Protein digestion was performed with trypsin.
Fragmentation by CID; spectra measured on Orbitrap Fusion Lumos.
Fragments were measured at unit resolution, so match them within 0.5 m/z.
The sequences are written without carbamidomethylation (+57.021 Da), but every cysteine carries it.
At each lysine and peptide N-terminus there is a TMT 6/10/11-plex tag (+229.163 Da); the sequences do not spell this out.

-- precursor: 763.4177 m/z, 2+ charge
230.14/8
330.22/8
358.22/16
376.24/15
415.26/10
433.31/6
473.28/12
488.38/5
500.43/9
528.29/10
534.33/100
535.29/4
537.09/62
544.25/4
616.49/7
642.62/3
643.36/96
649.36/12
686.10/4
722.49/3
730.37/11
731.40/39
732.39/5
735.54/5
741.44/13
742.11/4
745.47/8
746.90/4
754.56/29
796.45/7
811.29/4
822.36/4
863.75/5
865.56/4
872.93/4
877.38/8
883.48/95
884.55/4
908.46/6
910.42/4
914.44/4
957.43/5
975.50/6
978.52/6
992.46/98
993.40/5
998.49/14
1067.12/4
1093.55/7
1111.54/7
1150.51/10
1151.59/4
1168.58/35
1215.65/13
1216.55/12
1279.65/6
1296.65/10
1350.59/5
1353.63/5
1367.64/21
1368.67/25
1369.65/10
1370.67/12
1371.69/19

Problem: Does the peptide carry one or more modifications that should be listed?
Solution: No, none to report.

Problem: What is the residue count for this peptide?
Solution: It has 10 residues.

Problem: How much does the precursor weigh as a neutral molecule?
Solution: Mass (neutral) 1524.821 Da, computed as (m/z − 1.00728) × 2.

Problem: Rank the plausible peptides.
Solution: QGLDSFDTGK - near certain, 99%

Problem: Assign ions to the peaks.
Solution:
534.33	y3
992.46	b7
643.36	b4
883.48	y6
1168.58	y9
754.56	precursor-H2O++
358.22	b1
376.24	y1
998.49	y7
649.36	y4
730.37	b5
528.29	b3
415.26	b2
1150.51	b9
877.38	b6
330.22	a1
796.45	y5
1111.54	y8
433.31	y2
975.50	b7-NH3
993.40	b7 isotope
884.55	y6 isotope
535.29	y3 isotope
865.56	y6-H2O

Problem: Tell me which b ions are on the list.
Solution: b1, b2, b3, b4, b5, b6, b7 and b9.